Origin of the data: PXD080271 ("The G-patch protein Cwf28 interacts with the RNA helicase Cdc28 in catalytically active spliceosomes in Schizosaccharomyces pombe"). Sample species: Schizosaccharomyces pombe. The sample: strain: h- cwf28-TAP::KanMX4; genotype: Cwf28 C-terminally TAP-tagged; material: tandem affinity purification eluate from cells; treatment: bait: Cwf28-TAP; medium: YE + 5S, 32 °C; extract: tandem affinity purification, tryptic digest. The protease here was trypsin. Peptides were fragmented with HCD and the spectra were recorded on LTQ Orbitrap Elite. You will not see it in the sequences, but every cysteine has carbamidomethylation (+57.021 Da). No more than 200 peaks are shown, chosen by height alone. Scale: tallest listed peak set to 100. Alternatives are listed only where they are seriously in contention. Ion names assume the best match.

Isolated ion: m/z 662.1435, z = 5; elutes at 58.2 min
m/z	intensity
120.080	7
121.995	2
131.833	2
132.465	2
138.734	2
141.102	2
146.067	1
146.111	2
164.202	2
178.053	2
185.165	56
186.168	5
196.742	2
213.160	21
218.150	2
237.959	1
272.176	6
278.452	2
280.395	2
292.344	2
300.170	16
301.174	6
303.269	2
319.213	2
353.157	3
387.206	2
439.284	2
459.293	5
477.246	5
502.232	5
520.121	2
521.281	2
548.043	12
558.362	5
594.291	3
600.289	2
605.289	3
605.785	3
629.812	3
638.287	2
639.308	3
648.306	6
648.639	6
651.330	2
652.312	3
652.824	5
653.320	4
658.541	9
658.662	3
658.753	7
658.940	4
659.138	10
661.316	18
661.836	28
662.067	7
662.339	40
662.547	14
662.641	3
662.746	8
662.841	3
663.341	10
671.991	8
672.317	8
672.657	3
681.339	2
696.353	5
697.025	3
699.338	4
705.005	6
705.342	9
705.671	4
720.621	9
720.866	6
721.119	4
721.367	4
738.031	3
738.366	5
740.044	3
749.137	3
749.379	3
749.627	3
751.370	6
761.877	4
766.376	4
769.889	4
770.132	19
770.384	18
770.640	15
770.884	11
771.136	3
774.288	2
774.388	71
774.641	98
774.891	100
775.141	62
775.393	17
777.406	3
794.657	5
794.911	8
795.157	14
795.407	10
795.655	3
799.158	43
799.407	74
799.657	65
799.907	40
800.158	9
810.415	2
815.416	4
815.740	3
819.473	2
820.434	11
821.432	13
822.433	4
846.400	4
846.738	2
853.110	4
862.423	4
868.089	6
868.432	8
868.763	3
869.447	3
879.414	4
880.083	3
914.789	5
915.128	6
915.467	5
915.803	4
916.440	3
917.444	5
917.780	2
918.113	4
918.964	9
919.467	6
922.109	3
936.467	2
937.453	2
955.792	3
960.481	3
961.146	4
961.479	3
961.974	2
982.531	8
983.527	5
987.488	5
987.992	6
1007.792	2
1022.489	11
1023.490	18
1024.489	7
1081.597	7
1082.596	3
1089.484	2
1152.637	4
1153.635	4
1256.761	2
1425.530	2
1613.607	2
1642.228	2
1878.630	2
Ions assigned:
imm. F	120.080
a2+	185.165
a2+ iso1	186.168
b2+	213.160
y2+	218.150
y4+	459.293
y5+	558.362
p-H2O^5	658.541
y17+++	658.662
y18+++	696.353
b7+	751.370
b14-H2O++	777.406
y7+	819.473
b23+++	868.089
b23+++ iso1	868.432
b23+++ iso2	868.763
y24+++	914.789
y24+++ iso1	915.128
y24+++ iso2	915.467
y24+++ iso3	915.803
b16-H2O++	916.440
y16++	918.964
y16++ iso1	919.467
y25+++	960.481
y8+	982.531
y8+ iso1	983.527
y17++	987.488
y17++ iso1	987.992
y9+	1081.597
y9+ iso1	1082.596
y10+	1152.637
y10+ iso1	1153.635
Plausible peptides: {"IVTNHGEINIELHTDYAPHAVYNFVQLAK": "high, 99%"}
Modifications: none | Formula: C151H228N40O44 | Mass error: -0.7 ppm | Share of listed intensity explained: 16% | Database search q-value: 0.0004 | Measured neutral mass: 3305.681 Da